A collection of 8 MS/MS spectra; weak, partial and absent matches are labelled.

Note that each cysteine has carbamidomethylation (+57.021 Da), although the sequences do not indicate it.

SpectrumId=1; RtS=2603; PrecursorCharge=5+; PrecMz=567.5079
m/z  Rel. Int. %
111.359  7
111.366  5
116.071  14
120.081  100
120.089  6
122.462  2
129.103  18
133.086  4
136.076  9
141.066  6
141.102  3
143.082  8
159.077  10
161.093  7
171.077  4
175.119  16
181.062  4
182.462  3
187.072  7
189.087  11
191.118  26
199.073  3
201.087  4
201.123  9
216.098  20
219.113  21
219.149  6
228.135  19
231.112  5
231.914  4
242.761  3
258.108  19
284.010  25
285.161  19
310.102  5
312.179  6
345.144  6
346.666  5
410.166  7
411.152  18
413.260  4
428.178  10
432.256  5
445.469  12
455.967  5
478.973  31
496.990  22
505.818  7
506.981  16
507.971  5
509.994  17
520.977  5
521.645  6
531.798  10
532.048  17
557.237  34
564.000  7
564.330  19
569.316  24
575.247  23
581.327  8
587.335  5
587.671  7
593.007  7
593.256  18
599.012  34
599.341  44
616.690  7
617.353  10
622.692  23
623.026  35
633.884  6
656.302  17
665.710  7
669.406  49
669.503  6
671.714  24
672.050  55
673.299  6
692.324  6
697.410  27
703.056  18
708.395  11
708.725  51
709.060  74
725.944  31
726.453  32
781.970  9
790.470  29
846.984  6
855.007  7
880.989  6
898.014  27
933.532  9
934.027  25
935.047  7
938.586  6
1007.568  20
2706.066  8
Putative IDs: {"STGEAFVQFASQEIAEKALKKHKER selected as M+1": "90%"}
Theoretical neutral mass: 2831.4930 Da
Fragment assignments: 120.081 -> imm F; 672.050 -> y17^3 13C; 669.406 -> y11^2; 599.341 -> y15^3 13C; 623.026 -> y16^3 13C; 599.012 -> y15^3; 726.453 -> y12^2 13C; 725.944 -> y12^2; 790.470 -> y13^2; 898.014 -> y15^2; 697.410 -> y5; 934.027 -> y16^2 13C; 671.714 -> y17^3; 569.316 -> y4; 622.692 -> y16^3; 575.247 -> b6-H2O; 285.161 -> y4^2; 258.108 -> GEA internal; 593.256 -> b6; 175.119 -> y1; 189.087 -> b2; 428.178 -> b5-H2O; 933.532 -> y16^2; 161.093 -> a2; 633.884 -> y10^2; 692.324 -> b7; 938.586 -> y7; 432.256 -> y3; 171.077 -> b2-H2O; 413.260 -> y6^2

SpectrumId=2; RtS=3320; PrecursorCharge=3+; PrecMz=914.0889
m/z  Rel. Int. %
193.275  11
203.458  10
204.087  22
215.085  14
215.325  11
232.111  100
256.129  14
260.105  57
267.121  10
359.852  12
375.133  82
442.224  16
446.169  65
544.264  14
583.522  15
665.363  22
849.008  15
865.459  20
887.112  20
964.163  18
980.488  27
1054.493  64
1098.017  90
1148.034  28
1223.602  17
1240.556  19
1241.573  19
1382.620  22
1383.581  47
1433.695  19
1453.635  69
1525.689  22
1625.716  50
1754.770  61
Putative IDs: {"CVDAVSPSAVQTAACNQDAESQKFR selected as M+1": "90%"}
Theoretical neutral mass: 2738.2388 Da
Fragment assignments: 232.111 -> a2; 1098.017 -> y20^2; 375.133 -> b3; 1453.635 -> y12; 446.169 -> b4; 1054.493 -> y19^2; 260.105 -> b2; 1625.716 -> y14; 980.488 -> y8; 1382.620 -> y11; 665.363 -> y5; 865.459 -> y7; 1240.556 -> y23^2; 256.129 -> PSA internal

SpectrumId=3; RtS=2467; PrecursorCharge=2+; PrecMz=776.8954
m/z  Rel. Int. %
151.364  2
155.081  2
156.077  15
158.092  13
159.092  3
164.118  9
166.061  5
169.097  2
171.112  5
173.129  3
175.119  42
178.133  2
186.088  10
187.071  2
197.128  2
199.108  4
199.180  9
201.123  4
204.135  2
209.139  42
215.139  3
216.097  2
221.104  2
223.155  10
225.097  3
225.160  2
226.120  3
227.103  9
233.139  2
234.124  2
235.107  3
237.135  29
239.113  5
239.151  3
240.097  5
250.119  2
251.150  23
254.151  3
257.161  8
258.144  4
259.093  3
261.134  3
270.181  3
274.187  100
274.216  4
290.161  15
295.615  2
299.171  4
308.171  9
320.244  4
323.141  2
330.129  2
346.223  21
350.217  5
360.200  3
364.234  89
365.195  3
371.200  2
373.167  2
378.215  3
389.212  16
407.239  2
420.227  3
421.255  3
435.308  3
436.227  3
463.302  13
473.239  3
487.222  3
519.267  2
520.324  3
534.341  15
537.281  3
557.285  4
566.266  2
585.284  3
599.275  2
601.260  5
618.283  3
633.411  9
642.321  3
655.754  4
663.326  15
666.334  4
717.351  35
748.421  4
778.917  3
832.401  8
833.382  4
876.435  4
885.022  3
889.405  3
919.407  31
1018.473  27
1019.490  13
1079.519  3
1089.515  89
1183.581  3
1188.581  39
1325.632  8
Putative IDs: {"LLHVAVSDVNDDVR selected as M+1": "90%"}
Theoretical neutral mass: 1550.8053 Da
Fragment assignments: 274.187 -> y2; 1089.515 -> y10; 364.234 -> b3; 175.119 -> y1; 209.139 -> HV-CO internal; 1188.581 -> y11; 717.351 -> y6; 919.407 -> y8; 237.135 -> HV internal; 1018.473 -> y9; 251.150 -> LH internal; 346.223 -> b3-H2O; 389.212 -> y3; 534.341 -> b5; 663.326 -> y12^2; 463.302 -> b4; 158.092 -> y1-NH3; 223.155 -> LH-CO internal; 199.180 -> a2; 633.411 -> b6; 308.171 -> HVA internal; 1325.632 -> y12; 257.161 -> y2-NH3; 350.217 -> LHV internal; 601.260 -> y5-NH3; 171.112 -> VA internal; 258.144 -> AVS internal; 421.255 -> LHVA internal; 435.308 -> a4; 618.283 -> y5; 270.181 -> VAV internal; 407.239 -> HVAV internal; 330.129 -> DDV internal; 371.200 -> y3-H2O

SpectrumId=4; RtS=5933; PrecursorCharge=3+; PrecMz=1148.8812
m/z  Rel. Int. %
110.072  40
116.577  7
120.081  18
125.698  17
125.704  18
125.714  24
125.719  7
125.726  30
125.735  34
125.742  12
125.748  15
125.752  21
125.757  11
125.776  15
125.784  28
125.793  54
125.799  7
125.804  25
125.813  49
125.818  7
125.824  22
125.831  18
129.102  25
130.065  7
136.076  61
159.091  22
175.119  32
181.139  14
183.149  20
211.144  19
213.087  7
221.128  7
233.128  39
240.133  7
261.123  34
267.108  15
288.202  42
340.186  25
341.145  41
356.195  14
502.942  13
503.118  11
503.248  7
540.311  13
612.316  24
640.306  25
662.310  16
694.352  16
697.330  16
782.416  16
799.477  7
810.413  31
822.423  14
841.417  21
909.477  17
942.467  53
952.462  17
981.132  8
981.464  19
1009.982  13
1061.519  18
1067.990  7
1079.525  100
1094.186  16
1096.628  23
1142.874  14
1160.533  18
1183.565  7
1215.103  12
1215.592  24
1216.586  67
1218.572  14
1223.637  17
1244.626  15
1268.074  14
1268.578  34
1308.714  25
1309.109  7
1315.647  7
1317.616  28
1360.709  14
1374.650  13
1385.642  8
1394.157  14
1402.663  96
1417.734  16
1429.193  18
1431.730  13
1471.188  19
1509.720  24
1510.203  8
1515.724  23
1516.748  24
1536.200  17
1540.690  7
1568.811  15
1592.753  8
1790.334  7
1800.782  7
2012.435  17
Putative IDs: {"YPIEHGIVTNWDDMEKIWHHTFYNELR selected as M+1": "90%"}
Theoretical neutral mass: 3442.6193 Da
Fragment assignments: 1079.525 -> y8; 1402.663 -> y10; 1216.586 -> y9; 136.076 -> imm Y; 942.467 -> y7; 288.202 -> y2; 110.072 -> imm H; 233.128 -> a2; 1268.578 -> y19^2 13C; 261.123 -> b2; 175.119 -> y1; 810.413 -> b7; 1317.616 -> y20^2; 340.186 -> PIE internal; 640.306 -> b5; 612.316 -> a5; 159.091 -> imm W; 841.417 -> y6; 183.149 -> PI-CO internal; 1471.188 -> y23^2; 211.144 -> PI internal; 1061.519 -> y8-H2O; 120.081 -> imm F; 1160.533 -> y17^2; 952.462 -> y14^2; 909.477 -> b8; 694.352 -> y5; 1094.186 -> y26^3; 782.416 -> a7; 697.330 -> b6; 267.108 -> EH internal; 356.195 -> b3-H2O; 1142.874 -> precursor-NH3^3; 822.423 -> y12^2; 1394.157 -> y22-NH3^2; 1268.074 -> y19^2; 1009.982 -> y15^2; 1385.642 -> y10-NH3; 503.248 -> b4; 1800.782 -> b15; 1309.109 -> y20-NH3^2; 1540.690 -> b13

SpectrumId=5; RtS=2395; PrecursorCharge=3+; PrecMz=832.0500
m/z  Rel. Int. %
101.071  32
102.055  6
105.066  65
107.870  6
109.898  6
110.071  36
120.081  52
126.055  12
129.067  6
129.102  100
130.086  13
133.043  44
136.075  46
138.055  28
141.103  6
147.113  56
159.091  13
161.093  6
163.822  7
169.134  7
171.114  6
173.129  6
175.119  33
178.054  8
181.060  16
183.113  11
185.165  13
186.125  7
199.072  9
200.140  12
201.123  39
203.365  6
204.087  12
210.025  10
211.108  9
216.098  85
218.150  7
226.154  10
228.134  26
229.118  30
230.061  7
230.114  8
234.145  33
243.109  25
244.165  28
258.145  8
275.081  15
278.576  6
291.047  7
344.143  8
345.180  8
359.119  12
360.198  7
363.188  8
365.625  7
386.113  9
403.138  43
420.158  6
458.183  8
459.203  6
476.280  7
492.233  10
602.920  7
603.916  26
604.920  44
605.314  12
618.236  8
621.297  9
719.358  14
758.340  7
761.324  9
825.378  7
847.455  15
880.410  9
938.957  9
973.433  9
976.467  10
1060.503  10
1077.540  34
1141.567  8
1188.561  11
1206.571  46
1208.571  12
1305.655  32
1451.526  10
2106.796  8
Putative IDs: {"SQCNQVQ[+0.9840]DDLVETEKNLEESK": "60%", "SQCNQVQDDLVETEKNLEESK selected as M+1": "35%"}
Fragment assignments (top candidate): 129.102 -> y1-H2O; 216.098 -> b2; 147.113 -> y1; 133.043 -> imm C(cam); 403.138 -> QCN internal; 1077.540 -> y9; 234.145 -> y2; 1305.655 -> y11; 101.071 -> imm Q; 847.455 -> y7; 719.358 -> y6; 130.086 -> y1-NH3; 605.314 -> y5; 492.233 -> y4; 199.072 -> b2-NH3; 880.410 -> y15-H2O^2; 938.957 -> y16^2; 345.180 -> y3-H2O; 363.188 -> y3; 618.236 -> b5; 344.143 -> VQ[+0.9840]D internal; 102.055 -> imm E

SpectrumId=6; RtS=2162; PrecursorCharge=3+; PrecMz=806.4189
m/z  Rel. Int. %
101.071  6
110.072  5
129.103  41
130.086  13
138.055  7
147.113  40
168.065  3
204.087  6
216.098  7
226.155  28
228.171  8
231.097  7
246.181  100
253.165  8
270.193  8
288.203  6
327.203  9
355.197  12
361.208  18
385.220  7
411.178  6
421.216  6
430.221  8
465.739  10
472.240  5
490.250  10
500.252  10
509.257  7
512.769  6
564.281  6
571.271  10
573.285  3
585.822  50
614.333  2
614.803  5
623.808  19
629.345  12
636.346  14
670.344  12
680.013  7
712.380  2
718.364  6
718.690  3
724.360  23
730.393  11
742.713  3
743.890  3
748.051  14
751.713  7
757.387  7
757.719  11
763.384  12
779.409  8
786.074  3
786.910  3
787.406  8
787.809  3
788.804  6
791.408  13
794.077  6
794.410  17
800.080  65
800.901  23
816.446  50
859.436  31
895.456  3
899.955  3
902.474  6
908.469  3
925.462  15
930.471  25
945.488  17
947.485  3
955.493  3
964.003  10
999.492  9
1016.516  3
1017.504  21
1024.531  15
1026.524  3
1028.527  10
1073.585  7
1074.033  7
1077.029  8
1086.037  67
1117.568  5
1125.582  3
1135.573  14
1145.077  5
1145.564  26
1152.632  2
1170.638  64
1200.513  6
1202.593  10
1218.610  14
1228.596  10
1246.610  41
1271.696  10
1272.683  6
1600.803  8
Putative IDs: {"IRDMITEASQTPKEPTKEDVK selected as M+1": "90%"}
Theoretical neutral mass: 2415.2315 Da
Fragment assignments: 246.181 -> y2; 1086.037 -> b19^2; 800.080 -> precursor-H2O^3; 1170.638 -> y10; 816.446 -> y7; 585.822 -> y10^2; 1246.610 -> b11; 129.103 -> y1-H2O; 147.113 -> y1; 859.436 -> b7; 226.155 -> PK internal; 1145.564 -> b10; 930.471 -> b8; 800.901 -> b14^2; 1017.504 -> b9; 623.808 -> b11^2; 361.208 -> y3; 945.488 -> y8; 1135.573 -> b20^2; 1218.610 -> a11; 636.346 -> y11^2; 130.086 -> y1-NH3; 355.197 -> PKE internal; 629.345 -> b5; 670.344 -> PTKEDV internal; 730.393 -> b6; 1228.596 -> b11-H2O; 490.250 -> y4; 1271.696 -> y11; 571.271 -> PTKED internal; 964.003 -> b17^2; 500.252 -> b9-H2O^2; 465.739 -> b8^2; 1028.527 -> b18^2; 327.203 -> TPK internal; 999.492 -> b9-H2O; 779.409 -> y14^2; 253.165 -> b2-NH3; 430.221 -> b7^2; 1077.029 -> b19-H2O^2; 270.193 -> b2; 1600.803 -> b14; 228.171 -> y2-H2O; 216.098 -> SQ internal; 385.220 -> b3; 231.097 -> TE internal; 1073.585 -> y9; 509.257 -> b9^2; 1074.033 -> y19^2; 101.071 -> imm Q; 564.281 -> b10-H2O^2; 902.474 -> a8; 421.216 -> b7-H2O^2; 1117.568 -> a10; 472.240 -> y4-H2O; 614.803 -> b11-H2O^2; 899.955 -> b16^2; 573.285 -> b10^2; 743.890 -> y13^2; 1016.516 -> y18^2; 955.493 -> b17-NH3^2; 1152.632 -> y10-H2O; 712.380 -> b6-H2O

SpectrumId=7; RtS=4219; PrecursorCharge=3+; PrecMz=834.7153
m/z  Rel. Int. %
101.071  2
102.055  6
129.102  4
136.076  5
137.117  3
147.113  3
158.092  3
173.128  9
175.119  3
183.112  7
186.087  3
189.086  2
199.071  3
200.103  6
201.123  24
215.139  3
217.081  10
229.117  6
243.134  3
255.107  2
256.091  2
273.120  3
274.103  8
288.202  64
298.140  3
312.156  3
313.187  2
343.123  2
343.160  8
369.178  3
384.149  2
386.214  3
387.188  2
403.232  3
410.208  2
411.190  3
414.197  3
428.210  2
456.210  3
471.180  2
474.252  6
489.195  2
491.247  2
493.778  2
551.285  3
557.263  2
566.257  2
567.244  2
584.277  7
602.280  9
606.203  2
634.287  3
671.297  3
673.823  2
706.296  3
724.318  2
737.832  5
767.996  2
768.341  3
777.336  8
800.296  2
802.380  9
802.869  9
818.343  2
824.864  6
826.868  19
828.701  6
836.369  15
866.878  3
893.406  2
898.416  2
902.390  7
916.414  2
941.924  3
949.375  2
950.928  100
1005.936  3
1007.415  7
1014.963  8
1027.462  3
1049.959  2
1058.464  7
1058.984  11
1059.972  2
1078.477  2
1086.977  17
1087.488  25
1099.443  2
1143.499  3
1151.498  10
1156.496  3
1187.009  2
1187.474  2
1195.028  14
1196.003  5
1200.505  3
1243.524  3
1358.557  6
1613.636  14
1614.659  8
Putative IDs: {"LSEGSQPAEEEEDQETPSRN[+0.9840]LR": "98%"}
Theoretical neutral mass: 2501.1154 Da; Error: +3.5 ppm
Fragment assignments: 950.928 -> y16^2; 288.202 -> y2; 1087.488 -> y19^2 13C; 201.123 -> b2; 1086.977 -> y19^2; 1195.028 -> y21^2; 1151.498 -> y20^2; 217.081 -> SE internal; 602.280 -> b6; 173.128 -> a2; 1014.963 -> y17^2; 274.103 -> SEG internal; 584.277 -> b6-H2O; 1058.464 -> y18^2; 183.112 -> b2-H2O; 902.390 -> y15^2; 102.055 -> imm E; 229.117 -> N[+0.9840]L internal; 828.701 -> precursor-H2O^3; 737.832 -> y12^2; 312.156 -> b3-H2O; 273.120 -> GSQ internal; 941.924 -> y16-H2O^2; 175.119 -> y1; 298.140 -> PAE internal; 866.878 -> y14^2; 1005.936 -> y17-H2O^2; 199.071 -> SE-H2O internal; 158.092 -> y1-NH3; 369.178 -> b4-H2O; 551.285 -> y9^2; 456.210 -> b5-H2O; 403.232 -> y3; 255.107 -> GSQ-H2O internal; 1078.477 -> y19-NH3^2; 1099.443 -> b20-NH3^2; 189.086 -> SE-CO internal; 256.091 -> SEG-H2O internal; 101.071 -> imm Q; 893.406 -> y15-H2O^2; 1049.959 -> y18-NH3^2; 387.188 -> b4

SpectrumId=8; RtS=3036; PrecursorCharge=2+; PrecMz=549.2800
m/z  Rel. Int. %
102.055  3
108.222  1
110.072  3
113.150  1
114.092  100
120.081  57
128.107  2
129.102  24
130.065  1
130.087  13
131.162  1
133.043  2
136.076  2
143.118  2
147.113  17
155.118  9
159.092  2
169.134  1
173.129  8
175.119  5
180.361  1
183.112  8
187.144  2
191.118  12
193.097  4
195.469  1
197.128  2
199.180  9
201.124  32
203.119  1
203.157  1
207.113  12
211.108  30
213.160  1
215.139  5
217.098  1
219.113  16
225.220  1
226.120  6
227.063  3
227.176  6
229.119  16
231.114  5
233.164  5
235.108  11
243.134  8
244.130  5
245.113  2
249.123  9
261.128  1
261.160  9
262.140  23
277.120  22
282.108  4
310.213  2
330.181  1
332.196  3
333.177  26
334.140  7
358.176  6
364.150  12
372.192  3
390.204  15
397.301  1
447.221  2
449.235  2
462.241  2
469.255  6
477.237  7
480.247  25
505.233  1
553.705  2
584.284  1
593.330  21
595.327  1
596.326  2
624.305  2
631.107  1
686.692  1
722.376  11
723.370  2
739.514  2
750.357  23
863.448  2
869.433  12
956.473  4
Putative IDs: {"[+42.0106]-VSFELFADK": "99%"}
Theoretical neutral mass: 1096.5441 Da; Error: +1.2 ppm
Fragment assignments: 114.092 -> a1; 120.081 -> imm F; 201.124 -> a2; 211.108 -> b2-H2O; 333.177 -> y3; 480.247 -> y4; 129.102 -> y1-H2O; 262.140 -> y2; 277.120 -> FE internal; 593.330 -> y5; 147.113 -> y1; 219.113 -> FA internal; 229.119 -> b2; 390.204 -> FEL internal; 130.087 -> y1-NH3; 869.433 -> y7; 364.150 -> SFE internal; 191.118 -> FA-CO internal; 207.113 -> SF-CO internal; 722.376 -> y6; 235.108 -> SF internal; 261.160 -> LF internal; 249.123 -> FE-CO internal; 243.134 -> EL internal; 334.140 -> FAD internal; 477.237 -> a4; 358.176 -> b3-H2O; 233.164 -> LF-CO internal; 244.130 -> y2-H2O; 215.139 -> EL-CO internal; 956.473 -> y8; 372.192 -> FEL-H2O internal; 102.055 -> imm E; 332.196 -> LFA internal; 245.113 -> y2-NH3; 447.221 -> LFAD internal; 217.098 -> SF-H2O internal; 505.233 -> b4

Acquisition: The origin of the sample is Homo sapiens. The protein sample was treated with trypsin for digestion. Fragmentation method: HCD.